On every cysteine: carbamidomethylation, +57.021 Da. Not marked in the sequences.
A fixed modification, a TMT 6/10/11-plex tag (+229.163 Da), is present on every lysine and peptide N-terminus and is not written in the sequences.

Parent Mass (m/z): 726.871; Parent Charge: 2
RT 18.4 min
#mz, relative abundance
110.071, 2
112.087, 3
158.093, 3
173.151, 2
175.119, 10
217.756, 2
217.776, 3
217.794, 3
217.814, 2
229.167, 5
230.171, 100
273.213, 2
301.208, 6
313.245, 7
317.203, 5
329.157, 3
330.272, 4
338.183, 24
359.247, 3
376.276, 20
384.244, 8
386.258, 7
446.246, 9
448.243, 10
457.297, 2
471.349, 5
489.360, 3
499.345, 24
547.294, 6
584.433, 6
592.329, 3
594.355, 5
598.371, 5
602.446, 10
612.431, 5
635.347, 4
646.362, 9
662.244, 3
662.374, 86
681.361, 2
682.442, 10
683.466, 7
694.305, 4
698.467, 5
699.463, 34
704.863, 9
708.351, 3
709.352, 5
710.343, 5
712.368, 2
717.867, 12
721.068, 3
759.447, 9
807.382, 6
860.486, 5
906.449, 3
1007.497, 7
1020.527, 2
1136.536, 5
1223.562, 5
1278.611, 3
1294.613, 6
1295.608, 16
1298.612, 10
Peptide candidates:
* SETVLTCSNGR (99%)
Mods: only the fixed ones | Chemical formula: C55[13C]4H102N17[15N]O22S | Calculated monoisotopic mass: 1451.7241 Da | Backbone bonds with an ion: 8 of 10 | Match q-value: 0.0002 | Order not shown by the fragments: S8-G10
Interpreted peaks:
230.171	whole tag
717.867	p-H2O^2
175.119	y1
646.362	b4
759.447	b5
446.246	b2
1007.497	y9
547.294	b3
807.382	y7
1136.536	y10
860.486	b6
317.203	b1
1278.611	b10
158.093	y1-NH3
112.087	imm. R-NH3
329.157	y3-NH3
906.449	y8
1020.527	b7

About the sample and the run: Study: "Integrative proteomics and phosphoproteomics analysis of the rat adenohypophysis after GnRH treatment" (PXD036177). Derived from Rattus norvegicus. Recorded for this sample: material: adenohypophysis; multiplexed conditions: negative control and GnRH (gonadorelin) treated. Peptides were produced with trypsin as the protease. Setup: Q Exactive HF, HCD.